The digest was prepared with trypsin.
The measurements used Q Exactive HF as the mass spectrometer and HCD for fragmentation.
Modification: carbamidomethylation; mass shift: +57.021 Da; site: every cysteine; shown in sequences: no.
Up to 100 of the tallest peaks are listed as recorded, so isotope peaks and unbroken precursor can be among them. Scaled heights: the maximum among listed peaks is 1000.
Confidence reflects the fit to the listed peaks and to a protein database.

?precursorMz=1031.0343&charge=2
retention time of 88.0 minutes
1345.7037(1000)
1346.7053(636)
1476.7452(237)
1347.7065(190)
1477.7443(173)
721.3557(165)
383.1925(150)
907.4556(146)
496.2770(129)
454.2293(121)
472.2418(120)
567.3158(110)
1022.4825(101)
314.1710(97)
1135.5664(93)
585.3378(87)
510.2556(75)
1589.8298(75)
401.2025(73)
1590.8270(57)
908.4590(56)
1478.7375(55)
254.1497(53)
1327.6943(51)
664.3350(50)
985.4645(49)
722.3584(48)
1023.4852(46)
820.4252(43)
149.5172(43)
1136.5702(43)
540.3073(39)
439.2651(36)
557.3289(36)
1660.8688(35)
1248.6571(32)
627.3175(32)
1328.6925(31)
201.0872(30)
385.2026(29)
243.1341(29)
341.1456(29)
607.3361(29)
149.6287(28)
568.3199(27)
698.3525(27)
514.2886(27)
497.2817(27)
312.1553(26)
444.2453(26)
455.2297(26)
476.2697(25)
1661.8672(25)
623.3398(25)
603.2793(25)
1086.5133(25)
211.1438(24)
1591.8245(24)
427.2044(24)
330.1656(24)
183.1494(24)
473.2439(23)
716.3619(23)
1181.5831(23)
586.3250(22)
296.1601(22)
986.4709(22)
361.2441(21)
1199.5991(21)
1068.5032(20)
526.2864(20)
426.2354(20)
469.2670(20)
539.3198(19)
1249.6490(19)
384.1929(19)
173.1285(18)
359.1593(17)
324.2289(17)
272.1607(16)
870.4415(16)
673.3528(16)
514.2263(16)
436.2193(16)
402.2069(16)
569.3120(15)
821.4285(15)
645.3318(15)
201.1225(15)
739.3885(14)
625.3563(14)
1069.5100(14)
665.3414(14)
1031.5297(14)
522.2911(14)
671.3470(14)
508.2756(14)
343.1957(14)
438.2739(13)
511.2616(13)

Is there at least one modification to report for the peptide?
Nope.

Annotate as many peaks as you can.
- y3 +TIK, 361.2441
- y4 +D, 476.2697
- y6 +GM, 664.3350
- y7 +G, 721.3557
- y8 +V, 820.4252
- y9 +S, 907.4556
- y10 +D, 1022.4825
- y11 +I, 1135.5664
- y12 +I, 1248.6571
- y13 +P, 1345.7037
- y13 2+, 673.3528
- y14 +M, 1476.7452
- y15 +L, 1589.8298
- y16 +A, 1660.8688
- b3 +ASI, 272.1607
- b4 +E, 401.2025
- b5 +A, 472.2418
- b7 +LM, 716.3619
- y13-H2O, 1327.6943
- b3-H2O, 254.1497
- b4-H2O, 383.1925
- b5-H2O, 454.2293
- b6-H2O, 567.3158
- b7-H2O, 698.3525
- a5, 444.2453
- internal-SI-CO, 173.1285
- internal-PI-CO, 183.1494
- internal-EA, 201.0872
- internal-SI, 201.1225
- internal-PI, 211.1438
- internal-IE, 243.1341
- internal-IEA-H2O, 296.1601
- internal-SIE-H2O, 312.1553
- internal-IEA, 314.1710
- internal-PII, 324.2289
- internal-SIE, 330.1656
- internal-DSVG, 359.1593
- internal-PIIDS, 526.2864
- internal-PIIDSV, 625.3563
- b4-H2O 13C, 384.1929
- b4 13C, 402.2069
- b5-H2O 13C, 455.2297
- b5 13C, 473.2439
- b6-H2O 13C, 568.3199
- y6 13C, 665.3414
- y7 13C, 722.3584
- y8 13C, 821.4285
- y9 13C, 908.4590
- y10 13C, 1023.4852
- y11 13C, 1136.5702
- y13-H2O 13C, 1328.6925
- y13 13C, 1346.7053
- y13 13C2, 1347.7065
- y14 13C, 1477.7443
- y14 13C2, 1478.7375
- y15 13C, 1590.8270
- y15 13C2, 1591.8245
- y16 13C, 1661.8672

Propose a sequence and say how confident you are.
ASIEALMPIIDSVGGMDTIK (98%)

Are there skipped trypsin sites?
No.

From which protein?
Glucokinase (glcK, D8DZL8), residues 51 to 70.

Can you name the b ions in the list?
b3, b4, b5 and b7.